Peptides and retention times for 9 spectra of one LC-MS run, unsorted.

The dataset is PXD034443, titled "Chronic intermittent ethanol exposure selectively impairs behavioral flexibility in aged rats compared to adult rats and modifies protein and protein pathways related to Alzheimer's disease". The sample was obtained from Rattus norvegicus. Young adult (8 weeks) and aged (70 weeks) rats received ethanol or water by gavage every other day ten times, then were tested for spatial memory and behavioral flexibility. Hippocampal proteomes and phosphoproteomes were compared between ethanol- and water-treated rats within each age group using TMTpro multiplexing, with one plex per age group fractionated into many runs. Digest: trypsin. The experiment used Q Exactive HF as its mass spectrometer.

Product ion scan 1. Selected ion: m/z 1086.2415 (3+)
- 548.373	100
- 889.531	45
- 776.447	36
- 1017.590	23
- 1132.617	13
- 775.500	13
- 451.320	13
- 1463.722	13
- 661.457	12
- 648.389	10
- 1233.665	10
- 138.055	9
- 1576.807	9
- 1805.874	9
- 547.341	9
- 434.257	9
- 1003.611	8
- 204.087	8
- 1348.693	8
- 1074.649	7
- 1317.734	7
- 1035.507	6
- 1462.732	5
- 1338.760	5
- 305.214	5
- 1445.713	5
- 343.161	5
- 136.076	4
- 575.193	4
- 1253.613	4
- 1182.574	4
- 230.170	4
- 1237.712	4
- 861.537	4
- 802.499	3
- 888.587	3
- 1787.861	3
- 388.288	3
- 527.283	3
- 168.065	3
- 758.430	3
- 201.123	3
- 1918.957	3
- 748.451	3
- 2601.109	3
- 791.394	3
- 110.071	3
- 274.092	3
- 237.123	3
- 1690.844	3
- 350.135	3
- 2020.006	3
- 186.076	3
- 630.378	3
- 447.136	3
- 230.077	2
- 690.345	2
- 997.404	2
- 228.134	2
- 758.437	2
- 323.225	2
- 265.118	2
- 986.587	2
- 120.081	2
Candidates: {"[+304.2071]-EITQIQDTN[+0.9840]DINDITYADLNLPK[+304.2071]": "near certain"}
What each peak is: Imm-Y (136.076); int. IN (228.134); int. ND (230.077); int. TY-CO (237.123); int. TY (265.118); whole tag (305.214); int. DIN (343.161); int. YAD (350.135); b1 (434.257); int. DTN[+0.9840]D (447.136); y1 (451.320); b2 (547.341); y2 (548.373); b3-H2O (630.378); b3 (648.389); y3 (661.457); a4 (748.451); b4-H2O (758.437); y4 (775.500); b4 (776.447); a5 (861.537); y5 (888.587); b5 (889.531); y6-NH3 (986.587); y6 (1003.611); b6 (1017.590); y7 (1074.649); b7 (1132.617); b8 (1233.665); y8 (1237.712); y9 (1338.760); b9 (1348.693); b10-H2O (1445.713); b10 (1463.722); b11 (1576.807); b12 (1690.844); b13-H2O (1787.861); b13 (1805.874); b14 (1918.957); b15 (2020.006)
Elution time: 93.9 minutes

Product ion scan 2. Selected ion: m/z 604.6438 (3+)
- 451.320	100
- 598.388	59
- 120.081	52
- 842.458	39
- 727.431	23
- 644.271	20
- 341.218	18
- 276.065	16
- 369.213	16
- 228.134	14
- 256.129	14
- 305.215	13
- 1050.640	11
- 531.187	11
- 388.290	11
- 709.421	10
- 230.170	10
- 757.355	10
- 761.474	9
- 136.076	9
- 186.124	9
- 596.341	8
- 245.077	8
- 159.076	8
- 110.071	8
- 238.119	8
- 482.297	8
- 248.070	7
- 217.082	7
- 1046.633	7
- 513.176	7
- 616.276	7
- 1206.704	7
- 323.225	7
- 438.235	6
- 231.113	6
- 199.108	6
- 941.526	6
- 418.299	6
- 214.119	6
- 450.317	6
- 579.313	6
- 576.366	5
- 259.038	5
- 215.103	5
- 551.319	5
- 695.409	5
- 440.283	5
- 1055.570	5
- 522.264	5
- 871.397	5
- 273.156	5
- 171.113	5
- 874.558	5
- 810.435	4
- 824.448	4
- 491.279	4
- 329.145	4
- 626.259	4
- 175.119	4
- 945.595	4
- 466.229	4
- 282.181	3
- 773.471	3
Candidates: {"DC[+57.0215]PTGILNVDEFK[+304.2071]": "near certain"}
What each peak is: Imm-F (120.081); int. TG (159.076); int. GI (171.113); int. NV-CO (186.124); int. PT (199.108); int. NV (214.119); int. VD (215.103); int. DE-CO (217.082); int. LN (228.134); int. PTG-H2O (238.119); int. DE (245.077); a2 (248.070); int. PTG (256.129); b2 (276.065); whole tag (305.215); int. NVD (329.145); int. ILN (341.218); int. PTGI (369.213); y1 (451.320); int. PTGIL (482.297); b5-H2O (513.176); b5 (531.187); int. PTGILN (596.341); y2 (598.388); a6 (616.276); b6-H2O (626.259); b6 (644.271); y3-H2O (709.421); y3 (727.431); b7 (757.355); y4-H2O (824.448); y4 (842.458); b8 (871.397); y5 (941.526); y6 (1055.570)
Elution time: 82.0 minutes

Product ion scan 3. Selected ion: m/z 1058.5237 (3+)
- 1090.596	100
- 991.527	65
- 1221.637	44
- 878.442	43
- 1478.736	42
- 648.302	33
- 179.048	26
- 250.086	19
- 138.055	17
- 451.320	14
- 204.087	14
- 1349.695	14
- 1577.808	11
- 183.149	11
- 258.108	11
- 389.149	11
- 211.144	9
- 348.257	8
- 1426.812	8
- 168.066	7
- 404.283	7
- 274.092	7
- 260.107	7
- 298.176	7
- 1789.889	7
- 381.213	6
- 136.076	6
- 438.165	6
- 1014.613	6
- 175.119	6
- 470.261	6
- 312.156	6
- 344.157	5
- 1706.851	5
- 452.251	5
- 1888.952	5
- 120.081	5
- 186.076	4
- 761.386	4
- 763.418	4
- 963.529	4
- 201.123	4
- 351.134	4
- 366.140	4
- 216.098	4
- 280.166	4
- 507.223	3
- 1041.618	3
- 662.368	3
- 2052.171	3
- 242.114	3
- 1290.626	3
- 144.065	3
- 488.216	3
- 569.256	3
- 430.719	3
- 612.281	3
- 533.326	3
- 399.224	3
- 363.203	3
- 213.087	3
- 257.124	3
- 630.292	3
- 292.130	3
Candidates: {"[+304.2071]-VEETDIVMQEVETVSQQYLPLSTAC[+57.0215]": "near certain"}
What each peak is: Imm-Y (136.076); y1 (179.048); int. LP-CO (183.149); int. TV (201.123); int. LP (211.144); int. SQ (216.098); y2 (250.086); int. QQ (257.124); int. QE (258.108); int. MQ (260.107); int. PLS-H2O (280.166); int. QY (292.130); int. PLS (298.176); int. SQQ (344.157); y3 (351.134); int. MQE (389.149); int. PLST (399.224); b1 (404.283); y4 (438.165); int. PLSTA (470.261); int. VMQE (488.216); int. SQQY (507.223); b2 (533.326); y6-H2O (630.292); y6 (648.302); b3 (662.368); y7 (761.386); b4 (763.418); b5 (878.442); a6 (963.529); b6 (991.527); b7 (1090.596); b8 (1221.637); b9 (1349.695); b10 (1478.736); b11 (1577.808); b12 (1706.851); b13-H2O (1789.889); b14-H2O (1888.952)
Elution time: 107.3 minutes

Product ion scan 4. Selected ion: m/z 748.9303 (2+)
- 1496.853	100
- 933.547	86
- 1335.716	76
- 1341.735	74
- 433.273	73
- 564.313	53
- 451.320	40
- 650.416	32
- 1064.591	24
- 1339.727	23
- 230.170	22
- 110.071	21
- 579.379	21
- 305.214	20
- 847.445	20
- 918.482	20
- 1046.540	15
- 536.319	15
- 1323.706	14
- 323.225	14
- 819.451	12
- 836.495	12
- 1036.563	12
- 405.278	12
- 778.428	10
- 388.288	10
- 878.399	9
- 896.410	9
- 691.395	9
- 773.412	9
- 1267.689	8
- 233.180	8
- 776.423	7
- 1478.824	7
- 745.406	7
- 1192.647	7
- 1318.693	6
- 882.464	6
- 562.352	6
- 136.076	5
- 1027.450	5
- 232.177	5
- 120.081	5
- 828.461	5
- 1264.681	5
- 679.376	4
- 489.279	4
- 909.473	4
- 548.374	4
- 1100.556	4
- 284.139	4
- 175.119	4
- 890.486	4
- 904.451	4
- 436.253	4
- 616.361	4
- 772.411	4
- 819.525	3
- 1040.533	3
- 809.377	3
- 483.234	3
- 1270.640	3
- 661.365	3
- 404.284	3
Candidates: {"[+304.2071]-QMPWAQK[+304.2071]": "near certain"}
What each peak is: int. PW (284.139); whole tag (305.214); a1 (405.278); b1 (433.273); y1 (451.320); int. PWAQ (483.234); a2 (536.319); y2-NH3 (562.352); b2 (564.313); y2 (579.379); y3 (650.416); b3 (661.365); a4 (819.451); y4 (836.495); b4 (847.445); a5 (890.486); b5 (918.482); y5 (933.547); b6 (1046.540); y6 (1064.591); precursor (1496.853)
Elution time: 58.0 minutes

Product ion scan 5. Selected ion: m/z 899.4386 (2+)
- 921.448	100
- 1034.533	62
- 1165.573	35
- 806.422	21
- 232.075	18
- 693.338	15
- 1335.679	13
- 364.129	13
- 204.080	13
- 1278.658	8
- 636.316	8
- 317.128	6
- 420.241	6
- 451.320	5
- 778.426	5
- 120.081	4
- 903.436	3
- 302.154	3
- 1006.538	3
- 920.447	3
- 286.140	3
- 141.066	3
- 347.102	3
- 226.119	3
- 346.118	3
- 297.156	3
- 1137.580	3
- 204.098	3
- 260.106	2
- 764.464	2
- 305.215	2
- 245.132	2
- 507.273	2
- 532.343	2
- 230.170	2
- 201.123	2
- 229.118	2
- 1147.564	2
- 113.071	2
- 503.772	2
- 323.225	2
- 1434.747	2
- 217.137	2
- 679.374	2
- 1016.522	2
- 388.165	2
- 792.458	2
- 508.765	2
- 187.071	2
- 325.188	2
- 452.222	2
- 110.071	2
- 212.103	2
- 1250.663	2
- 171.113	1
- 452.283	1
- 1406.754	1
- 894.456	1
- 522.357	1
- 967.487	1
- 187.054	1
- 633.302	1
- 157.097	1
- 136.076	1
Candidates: {"[+304.2071]-DSEGIDIMLGVC[+57.0215]AN": "near certain"}
What each peak is: int. GV (157.097); int. GI (171.113); y2-NH3 (187.071); int. ID-CO (201.123); int. C[+57.0215]A-CO (204.080); y2 (204.098); int. IM-CO (217.137); int. ID (229.118); int. C[+57.0215]A (232.075); int. IM (245.132); int. VC[+57.0215] (260.106); int. GID (286.140); int. MLG (302.154); whole tag (305.215); int. GVC[+57.0215] (317.128); y3-H2O (346.118); y3-NH3 (347.102); y3 (364.129); int. GVC[+57.0215]A (388.165); b1 (420.241); b2 (507.273); y6 (633.302); b3 (636.316); b4 (693.338); a5 (778.426); b5 (806.422); b6-H2O (903.436); b6 (921.448); a7 (1006.538); b7-H2O (1016.522); b7 (1034.533); a8 (1137.580); b8-H2O (1147.564); b8 (1165.573); a9 (1250.663); b9 (1278.658); b10 (1335.679); a11 (1406.754); b11 (1434.747)
Elution time: 97.1 minutes

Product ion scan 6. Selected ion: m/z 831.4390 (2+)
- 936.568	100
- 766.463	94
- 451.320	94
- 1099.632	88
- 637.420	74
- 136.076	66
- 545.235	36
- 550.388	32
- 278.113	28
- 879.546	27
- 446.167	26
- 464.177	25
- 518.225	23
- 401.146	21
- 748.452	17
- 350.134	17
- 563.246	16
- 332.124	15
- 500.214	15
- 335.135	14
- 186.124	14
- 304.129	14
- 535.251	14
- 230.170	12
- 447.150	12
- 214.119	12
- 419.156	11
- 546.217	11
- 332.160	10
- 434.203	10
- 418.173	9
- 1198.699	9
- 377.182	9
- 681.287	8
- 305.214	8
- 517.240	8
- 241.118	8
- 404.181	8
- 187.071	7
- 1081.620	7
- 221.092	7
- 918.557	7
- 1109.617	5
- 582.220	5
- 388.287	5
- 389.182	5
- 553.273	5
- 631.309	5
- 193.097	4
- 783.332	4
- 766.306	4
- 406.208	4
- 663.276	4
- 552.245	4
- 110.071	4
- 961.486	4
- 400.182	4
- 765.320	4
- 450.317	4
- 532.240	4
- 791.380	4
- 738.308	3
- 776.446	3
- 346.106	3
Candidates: {"EGYNVYGIESVK[+304.2071]": "near certain"}
What each peak is: Imm-Y (136.076); int. NV-CO (186.124); b2 (187.071); int. GY-CO (193.097); int. NV (214.119); int. GY (221.092); int. YN (278.113); whole tag (305.214); b3-H2O (332.124); int. GYN (335.135); b3 (350.134); int. YNV (377.182); int. GYNV (434.203); b4-H2O (446.167); b4-NH3 (447.150); y1 (451.320); b4 (464.177); a5 (535.251); b5-H2O (545.235); b5-NH3 (546.217); y2 (550.388); b5 (563.246); y3 (637.420); y4-H2O (748.452); b7-H2O (765.320); b7-NH3 (766.306); y4 (766.463); b7 (783.332); y5 (879.546); y6-H2O (918.557); y6 (936.568); y7-H2O (1081.620); y7 (1099.632); y8 (1198.699)
Elution time: 62.2 minutes

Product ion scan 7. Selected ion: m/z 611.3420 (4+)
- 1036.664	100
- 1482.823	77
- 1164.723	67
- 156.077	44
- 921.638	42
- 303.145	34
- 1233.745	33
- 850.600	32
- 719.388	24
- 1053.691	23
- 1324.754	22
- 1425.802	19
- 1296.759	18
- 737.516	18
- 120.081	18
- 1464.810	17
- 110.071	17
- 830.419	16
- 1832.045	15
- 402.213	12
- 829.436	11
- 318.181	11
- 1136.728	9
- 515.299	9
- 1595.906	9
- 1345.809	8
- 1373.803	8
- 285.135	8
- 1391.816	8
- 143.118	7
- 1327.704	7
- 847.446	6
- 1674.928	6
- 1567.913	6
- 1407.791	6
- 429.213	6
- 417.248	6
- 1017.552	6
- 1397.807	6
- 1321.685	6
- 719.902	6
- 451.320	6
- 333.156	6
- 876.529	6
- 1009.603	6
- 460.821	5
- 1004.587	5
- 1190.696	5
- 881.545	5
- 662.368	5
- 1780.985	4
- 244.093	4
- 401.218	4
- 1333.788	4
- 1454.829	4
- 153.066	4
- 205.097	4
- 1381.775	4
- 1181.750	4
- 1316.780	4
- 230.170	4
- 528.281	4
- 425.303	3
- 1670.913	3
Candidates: {"[+304.2071]-K[+304.2071]LADQC[+57.0215]TGLQGFLVFH": "near certain"}
What each peak is: Imm-H (110.071); Imm-F (120.081); y1 (156.077); int. GF (205.097); int. DQ (244.093); y2-H2O (285.135); y2 (303.145); int. GFL (318.181); int. QGF (333.156); y3 (402.213); int. GFLV (417.248); y4 (515.299); y5 (662.368); y6 (719.388); b1 (737.516); y7-NH3 (830.419); y7 (847.446); b2 (850.600); b3 (921.638); y9 (1017.552); b4 (1036.664); a5 (1136.728); b5 (1164.723); a6 (1296.759); b6 (1324.754); a7 (1397.807); b7-H2O (1407.791); b7 (1425.802); a8 (1454.829); b8-H2O (1464.810); b8 (1482.823); a9 (1567.913); b9 (1595.906); b11 (1780.985)
Elution time: 83.2 minutes

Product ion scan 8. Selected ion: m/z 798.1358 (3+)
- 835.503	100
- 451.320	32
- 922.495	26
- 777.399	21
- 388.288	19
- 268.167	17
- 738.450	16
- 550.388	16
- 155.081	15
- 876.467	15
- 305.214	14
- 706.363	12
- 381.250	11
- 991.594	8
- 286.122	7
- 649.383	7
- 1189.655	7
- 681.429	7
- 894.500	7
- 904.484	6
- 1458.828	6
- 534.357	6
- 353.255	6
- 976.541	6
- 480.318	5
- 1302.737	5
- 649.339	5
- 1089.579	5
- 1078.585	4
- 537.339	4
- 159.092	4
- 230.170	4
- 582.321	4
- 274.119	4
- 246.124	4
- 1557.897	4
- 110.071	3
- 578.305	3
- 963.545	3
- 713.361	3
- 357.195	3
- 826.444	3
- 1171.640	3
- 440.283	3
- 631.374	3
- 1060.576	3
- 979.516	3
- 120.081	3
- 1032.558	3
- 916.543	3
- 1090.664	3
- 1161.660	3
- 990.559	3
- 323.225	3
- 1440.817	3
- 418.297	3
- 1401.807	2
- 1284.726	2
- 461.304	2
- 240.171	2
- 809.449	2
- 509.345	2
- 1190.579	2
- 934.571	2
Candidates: {"SWDTK[+304.2071]PGLLVGVPGMVK[+304.2071]": "near certain"}
What each peak is: int. PG (155.081); Imm-W (159.092); a2 (246.124); int. PGL (268.167); b2 (274.119); int. PGM (286.122); whole tag (305.214); int. PGLL (381.250); y1 (451.320); int. PGLLV (480.318); int. TK[+304.2071] (534.357); int. PGLLVG (537.339); y2 (550.388); int. DTK[+304.2071]-H2O (631.374); int. DTK[+304.2071] (649.383); y3 (681.429); y4 (738.450); y5 (835.503); a5 (894.500); b5-H2O (904.484); b5 (922.495); y6 (934.571); y7 (991.594); y8 (1090.664); a8 (1161.660); b8-H2O (1171.640); b8 (1189.655); b9-H2O (1284.726); b9 (1302.737); b10 (1401.807); b11-H2O (1440.817); b11 (1458.828); b12 (1557.897)
Elution time: 81.5 minutes

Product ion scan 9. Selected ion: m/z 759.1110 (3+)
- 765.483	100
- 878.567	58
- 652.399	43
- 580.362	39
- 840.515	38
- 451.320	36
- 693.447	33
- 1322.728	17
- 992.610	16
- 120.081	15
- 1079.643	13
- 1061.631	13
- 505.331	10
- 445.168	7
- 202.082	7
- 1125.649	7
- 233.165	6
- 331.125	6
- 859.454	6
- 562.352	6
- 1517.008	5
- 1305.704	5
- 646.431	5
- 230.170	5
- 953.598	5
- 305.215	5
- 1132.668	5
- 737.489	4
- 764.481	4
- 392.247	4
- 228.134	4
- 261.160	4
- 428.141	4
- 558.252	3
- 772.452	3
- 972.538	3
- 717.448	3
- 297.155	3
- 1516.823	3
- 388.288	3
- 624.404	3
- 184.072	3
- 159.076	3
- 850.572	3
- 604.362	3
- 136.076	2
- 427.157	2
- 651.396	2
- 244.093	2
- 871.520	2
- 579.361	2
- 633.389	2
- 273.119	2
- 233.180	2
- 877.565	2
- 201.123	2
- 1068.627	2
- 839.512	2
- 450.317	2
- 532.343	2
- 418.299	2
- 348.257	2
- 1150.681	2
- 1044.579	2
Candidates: {"[+304.2071]-SLFLINSAGDIFLEK[+304.2071]": "near certain"}
What each peak is: Imm-F (120.081); int. SA (159.076); int. NS-H2O (184.072); int. NS (202.082); int. IN (228.134); int. LF-CO (233.165); int. AGD (244.093); int. LF (261.160); int. NSA (273.119); whole tag (305.215); int. SAGD (331.125); b1 (392.247); y1 (451.320); b2 (505.331); y2-H2O (562.352); y2 (580.362); a3 (624.404); b3 (652.399); y3 (693.447); a4 (737.489); b4 (765.483); y4 (840.515); a5 (850.572); b5 (878.567); y5 (953.598); b6 (992.610); b7-H2O (1061.631); y6 (1068.627); b7 (1079.643); y7 (1125.649); b8-H2O (1132.668); b8 (1150.681); b10-NH3 (1305.704); b10 (1322.728)
Elution time: 100.9 minutes